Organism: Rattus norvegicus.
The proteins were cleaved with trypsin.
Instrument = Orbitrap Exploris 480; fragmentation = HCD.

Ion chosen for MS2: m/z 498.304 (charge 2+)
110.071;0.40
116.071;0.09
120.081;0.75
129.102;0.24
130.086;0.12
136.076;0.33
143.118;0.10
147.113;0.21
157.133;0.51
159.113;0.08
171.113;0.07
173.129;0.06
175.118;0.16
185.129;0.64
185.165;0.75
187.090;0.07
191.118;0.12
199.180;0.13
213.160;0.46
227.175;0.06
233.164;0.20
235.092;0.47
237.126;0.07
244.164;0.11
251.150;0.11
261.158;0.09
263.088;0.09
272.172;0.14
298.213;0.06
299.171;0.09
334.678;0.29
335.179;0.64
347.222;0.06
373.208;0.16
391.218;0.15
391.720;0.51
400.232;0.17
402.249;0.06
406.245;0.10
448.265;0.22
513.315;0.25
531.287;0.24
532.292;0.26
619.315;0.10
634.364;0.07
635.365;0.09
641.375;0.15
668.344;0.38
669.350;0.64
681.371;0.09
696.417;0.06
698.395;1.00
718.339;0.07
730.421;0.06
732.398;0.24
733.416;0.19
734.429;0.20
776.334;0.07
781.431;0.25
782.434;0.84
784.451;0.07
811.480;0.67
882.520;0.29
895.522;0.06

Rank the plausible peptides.
LALGQLQRP, probability 0.99

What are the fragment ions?
mz,ion
116.071,y1
157.133,a2
185.129,b2
272.172,y2
298.213,b3
299.171,internal-LGQ
400.232,y3
406.245,y7++
513.315,y4
641.375,y5
681.371,y6-NH3
698.395,y6
811.480,y7
882.520,y8

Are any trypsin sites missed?
None.

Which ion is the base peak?
The peak at m/z 698.395 comes from y6, that is, the last 6 residues (GQLQRP), charge 1+.

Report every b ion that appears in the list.
b2 and b3.